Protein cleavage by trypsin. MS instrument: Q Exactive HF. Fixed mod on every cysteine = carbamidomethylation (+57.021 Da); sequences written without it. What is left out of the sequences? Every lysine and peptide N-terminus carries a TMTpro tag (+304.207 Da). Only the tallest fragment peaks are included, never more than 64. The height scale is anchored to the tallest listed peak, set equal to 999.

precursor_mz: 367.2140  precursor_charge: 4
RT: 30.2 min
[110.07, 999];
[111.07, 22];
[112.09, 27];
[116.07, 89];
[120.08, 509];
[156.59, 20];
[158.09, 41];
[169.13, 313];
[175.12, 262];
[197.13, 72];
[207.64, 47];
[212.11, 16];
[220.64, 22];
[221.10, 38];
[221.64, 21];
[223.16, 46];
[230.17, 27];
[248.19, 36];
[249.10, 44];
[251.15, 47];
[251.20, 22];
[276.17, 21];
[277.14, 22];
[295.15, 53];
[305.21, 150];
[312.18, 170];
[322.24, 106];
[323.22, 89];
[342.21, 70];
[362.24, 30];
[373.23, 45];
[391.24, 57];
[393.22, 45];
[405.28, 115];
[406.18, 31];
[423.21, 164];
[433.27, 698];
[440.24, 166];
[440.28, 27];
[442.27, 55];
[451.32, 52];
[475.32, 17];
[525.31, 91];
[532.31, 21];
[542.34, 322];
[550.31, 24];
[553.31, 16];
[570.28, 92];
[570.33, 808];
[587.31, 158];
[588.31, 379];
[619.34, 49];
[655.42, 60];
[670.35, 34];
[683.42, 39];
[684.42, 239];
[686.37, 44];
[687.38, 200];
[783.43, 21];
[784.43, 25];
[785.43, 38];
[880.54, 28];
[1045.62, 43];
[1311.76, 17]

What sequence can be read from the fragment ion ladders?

Precursor m/z 367.2140 at 4+ works out to 1464.827 Da neutral mass.

y series read C-terminus first; origin at water plus a proton (19.018):
y1 175.12: +156.10 = R
y2 312.18: +137.06 = H
y3 440.24: +128.06 = Q
y4 587.31: +147.07 = F
y5 686.37: +99.06 = V
y6 783.43: +97.06 = P
The whole peptide (MH+) lies 682.40 above the last y ion, matching a gap, not read here

From a start of one proton (1.007), the b ions read from the N-terminal end:
b1 433.27: +432.26 = Q with the terminal +304.21
b2 570.33: +137.06 = H
b3 683.42: +113.09 = L/I

The match is QHLPVFQHR (calculated mass 1464.827 Da). These steps cannot tell L from I.

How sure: 99%
Fragment assignments: 110.07 = imm(H), 570.33 = b2, 433.27 = b1, 120.08 = imm(F), 542.34 = a2, 169.13 = int. PV-CO, 175.12 = y1, 312.18 = y2, 440.24 = y3, 423.21 = y3-NH3, 587.31 = y4, 305.21 = tag ion, 405.28 = a1, 570.28 = y4-NH3, 197.13 = int. PV, 342.21 = b3^2+, 655.42 = a3, 295.15 = y2-NH3, 686.37 = y5, 158.09 = y1-NH3, 683.42 = b3, 112.09 = imm(R-NH3), 783.43 = y6, 156.59 = y2^2+, 212.11 = y3-NH3^2+, 553.31 = b2-NH3